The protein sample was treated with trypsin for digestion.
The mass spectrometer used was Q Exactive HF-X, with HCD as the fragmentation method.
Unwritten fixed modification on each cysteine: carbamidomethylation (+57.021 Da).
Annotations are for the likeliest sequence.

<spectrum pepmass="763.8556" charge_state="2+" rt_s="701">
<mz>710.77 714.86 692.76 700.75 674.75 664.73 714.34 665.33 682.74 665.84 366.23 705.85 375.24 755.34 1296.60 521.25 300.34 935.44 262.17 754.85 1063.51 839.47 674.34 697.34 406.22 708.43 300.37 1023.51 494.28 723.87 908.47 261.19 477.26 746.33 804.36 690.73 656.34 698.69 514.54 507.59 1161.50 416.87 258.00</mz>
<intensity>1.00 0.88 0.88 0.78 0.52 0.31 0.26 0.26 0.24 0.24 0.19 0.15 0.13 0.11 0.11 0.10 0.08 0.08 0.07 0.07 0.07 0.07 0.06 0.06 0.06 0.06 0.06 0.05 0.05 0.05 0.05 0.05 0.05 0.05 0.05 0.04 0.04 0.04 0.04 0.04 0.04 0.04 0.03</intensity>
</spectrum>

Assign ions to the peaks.
714.86 precursor-98^2, 366.23 y3, 755.34 precursor-17^2, 1296.60 y12-98, 521.25 b5, 935.44 b9-98, 262.17 y2-17, 754.85 precursor-18^2, 1063.51 b10-98, 839.47 y7, 406.22 b4, 708.43 y6, 1023.51 y9-98, 494.28 y4, 908.47 y8-98, 261.19 y2-18, 477.26 y4-17, 1161.50 b10

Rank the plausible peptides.
K[Label:2H(4)]GTDDS[Phospho]MTLQSQK[Label:2H(4)] [0.99]

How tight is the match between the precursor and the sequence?
Calculated m/z 763.8540 implies an error of +2.1 ppm.

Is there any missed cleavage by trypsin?
It has none.

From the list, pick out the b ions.
b4, b5 and b10.

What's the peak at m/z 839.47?
The identity of the m/z 839.47 peak is y7: the last 7 residues (MTLQSQK), charge 1+.